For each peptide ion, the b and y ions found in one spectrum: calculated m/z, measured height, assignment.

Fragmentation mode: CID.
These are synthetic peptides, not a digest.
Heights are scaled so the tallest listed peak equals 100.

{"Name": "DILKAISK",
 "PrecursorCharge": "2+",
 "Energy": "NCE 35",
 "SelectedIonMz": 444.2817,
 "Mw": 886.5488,
 "ions": [[147.113, 6, "y1"], [229.118, 29, "b2"], [234.145, 10, "y2"], [271.171, 1, "b5²⁺"], [273.684, 1, "y5²⁺"], [330.226, 18, "y6²⁺"], [342.202, 5, "b3"], [347.229, 4, "y3"], [371.229, 1, "b7²⁺"], [386.768, 46, "y7²⁺"], [418.266, 25, "y4"], [470.297, 3, "b4"], [541.334, 7, "b5"], [546.361, 42, "y5"], [654.419, 11, "b6"], [659.445, 100, "y6"], [741.451, 10, "b7"], [772.529, 1, "y7"]]}

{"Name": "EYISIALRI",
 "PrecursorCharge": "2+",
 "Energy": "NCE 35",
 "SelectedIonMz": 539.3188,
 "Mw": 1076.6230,
 "ions": [[288.203, 5, "y2"], [293.113, 5, "b2"], [293.208, 5, "y5²⁺"], [336.724, 1, "y6²⁺"], [393.266, 6, "y7²⁺"], [401.287, 11, "y3"], [406.197, 4, "b3"], [472.324, 40, "y4"], [473.771, 30, "b8²⁺"], [474.797, 9, "y8²⁺"], [493.229, 100, "b4"], [585.408, 7, "y5"], [606.313, 1, "b5"], [672.440, 18, "y6"], [677.350, 1, "b6"], [785.524, 9, "y7"], [790.435, 3, "b7"], [946.536, 5, "b8"], [948.588, 1, "y8"]]}

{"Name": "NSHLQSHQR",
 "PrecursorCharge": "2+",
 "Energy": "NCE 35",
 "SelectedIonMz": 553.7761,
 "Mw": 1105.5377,
 "ions": [[175.119, 5, "y1"], [202.082, 2, "b2"], [264.138, 2, "y4²⁺"], [303.178, 18, "y2"], [328.167, 1, "y5²⁺"], [334.162, 1, "b6²⁺"], [339.141, 16, "b3"], [384.709, 2, "y6²⁺"], [440.236, 17, "y3"], [452.225, 21, "b4"], [453.239, 100, "y7²⁺"], [466.720, 6, "b8²⁺"], [496.755, 36, "y8²⁺"], [527.268, 85, "y4"], [580.284, 12, "b5"], [655.327, 50, "y5"], [667.316, 8, "b6"], [768.411, 42, "y6"], [804.375, 10, "b7"], [905.470, 6, "y7"], [932.433, 7, "b8"], [992.502, 1, "y8"]]}